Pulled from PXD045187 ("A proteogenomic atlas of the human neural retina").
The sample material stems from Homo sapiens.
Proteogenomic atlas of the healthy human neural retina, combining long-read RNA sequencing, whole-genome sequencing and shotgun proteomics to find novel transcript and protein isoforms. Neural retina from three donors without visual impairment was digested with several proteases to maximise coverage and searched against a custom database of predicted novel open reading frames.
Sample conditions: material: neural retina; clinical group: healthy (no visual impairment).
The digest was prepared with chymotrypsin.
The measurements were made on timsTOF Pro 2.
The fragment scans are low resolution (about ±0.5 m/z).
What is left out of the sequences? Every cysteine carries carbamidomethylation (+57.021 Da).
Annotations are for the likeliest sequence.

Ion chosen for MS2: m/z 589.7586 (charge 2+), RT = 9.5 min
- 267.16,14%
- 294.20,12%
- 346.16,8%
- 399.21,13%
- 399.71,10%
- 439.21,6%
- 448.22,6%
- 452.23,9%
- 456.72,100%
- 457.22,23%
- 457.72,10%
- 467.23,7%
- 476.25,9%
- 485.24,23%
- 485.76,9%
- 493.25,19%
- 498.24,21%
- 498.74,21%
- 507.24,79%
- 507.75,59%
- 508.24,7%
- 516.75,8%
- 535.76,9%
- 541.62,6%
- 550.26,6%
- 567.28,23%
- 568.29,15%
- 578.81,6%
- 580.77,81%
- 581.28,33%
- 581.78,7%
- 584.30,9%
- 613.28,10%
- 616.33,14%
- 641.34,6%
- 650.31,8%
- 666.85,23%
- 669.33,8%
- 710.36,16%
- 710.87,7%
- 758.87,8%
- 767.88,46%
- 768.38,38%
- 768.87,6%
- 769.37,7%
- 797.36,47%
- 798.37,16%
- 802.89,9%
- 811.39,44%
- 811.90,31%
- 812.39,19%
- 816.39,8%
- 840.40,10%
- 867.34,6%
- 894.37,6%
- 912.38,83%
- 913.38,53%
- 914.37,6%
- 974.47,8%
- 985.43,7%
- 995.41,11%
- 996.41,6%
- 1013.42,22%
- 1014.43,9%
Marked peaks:
mz,ion
267.16,y2 +TF
798.37,y7
294.20,b2 +HR
567.28,b5 +SGE
797.36,b7 +TE
399.21,b7++
912.38,b8 +D
456.72,b8++
1013.42,b9 +T
507.24,b9++
493.25,y4-H2O
867.34,y8-H2O
550.26,b5-NH3
650.31,b6-H2O
894.37,b8-H2O
995.41,b9-H2O
985.43,a9
580.77,parent-H2O++
913.38,b8 M+1
1014.43,b9 M+1
Leading candidate: HRSGETEDTF, probability 99%
Modified residues: none
Molecular formula: C48H71N15O20
Bond coverage: 6 of 9
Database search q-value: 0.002
Residues whose order the peaks leave open: H1-R2, G4-E5, T6-E7